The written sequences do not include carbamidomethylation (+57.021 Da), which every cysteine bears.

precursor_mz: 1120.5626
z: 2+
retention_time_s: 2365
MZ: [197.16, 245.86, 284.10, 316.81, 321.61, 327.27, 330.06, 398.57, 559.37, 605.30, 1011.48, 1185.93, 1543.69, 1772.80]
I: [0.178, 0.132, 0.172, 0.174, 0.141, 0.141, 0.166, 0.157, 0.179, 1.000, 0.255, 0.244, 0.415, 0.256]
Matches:
1. KLILNDSTNTESGYVSNQTR | possible
Neutral mass: 2239.111 Da
Marked peaks:
| m/z | ion |
|---|---|
| 605.30 | y_5 |
| 1543.69 | y_14 |
| 1772.80 | y_16 |
| 1011.48 | y_9 |
| 327.27 | a_3 |

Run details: Proteins were digested with trypsin.